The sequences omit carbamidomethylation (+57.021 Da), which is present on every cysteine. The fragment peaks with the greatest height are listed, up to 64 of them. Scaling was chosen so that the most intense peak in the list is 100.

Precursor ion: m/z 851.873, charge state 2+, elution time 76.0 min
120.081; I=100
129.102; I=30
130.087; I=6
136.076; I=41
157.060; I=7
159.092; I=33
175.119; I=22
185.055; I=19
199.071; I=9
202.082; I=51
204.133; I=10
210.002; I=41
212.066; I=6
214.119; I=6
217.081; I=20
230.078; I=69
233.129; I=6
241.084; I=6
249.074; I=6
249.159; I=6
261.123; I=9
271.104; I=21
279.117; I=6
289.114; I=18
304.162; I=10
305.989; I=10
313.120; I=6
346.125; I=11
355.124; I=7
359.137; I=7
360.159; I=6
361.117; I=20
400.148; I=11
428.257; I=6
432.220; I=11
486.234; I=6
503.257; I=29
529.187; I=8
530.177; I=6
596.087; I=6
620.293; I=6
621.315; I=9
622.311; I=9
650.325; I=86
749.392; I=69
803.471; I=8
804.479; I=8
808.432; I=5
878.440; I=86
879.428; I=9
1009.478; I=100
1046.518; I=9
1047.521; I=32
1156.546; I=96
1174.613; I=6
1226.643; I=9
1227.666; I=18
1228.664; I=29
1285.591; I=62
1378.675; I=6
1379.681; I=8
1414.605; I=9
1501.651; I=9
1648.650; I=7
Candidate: SNSEEFMEVFAQER
Match probability: 99%
Molecular formula: C72H107N19O27S
Matched intensity: 63%
Cleavages seen: 12 of 13
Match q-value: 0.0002
Source protein: ATLF-like domain-containing protein (CD630_15970, Q186F3)
Residues: 346-359
Precursor neutral mass: 1701.731 Da
Ion assignments: 120.081 is Imm-F | 175.119 is y1 | 185.055 is b2-NH3 | 199.071 is internal SE-H2O | 202.082 is b2 | 217.081 is internal SE | 261.123 is a3 | 271.104 is b3-H2O | 279.117 is internal FM | 289.114 is b3 | 304.162 is y2 | 346.125 is internal SEE | 360.159 is internal MEV | 400.148 is b4-H2O | 432.220 is y3 | 486.234 is y4-NH3 | 503.257 is y4 | 529.187 is b5-H2O | 530.177 is b5-NH3 | 650.325 is y5 | 749.392 is y6 | 878.440 is y7 | 1009.478 is y8 | 1156.546 is y9 | 1285.591 is y10 | 1501.651 is y12

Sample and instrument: Sample organism: Clostridioides difficile 630. Experimental condition: strain: 630; material: spores; extract: total spore proteins, urea 8 M. The sample was digested using trypsin. The mass spectrometer used was Q Exactive HF, with HCD as the fragmentation method.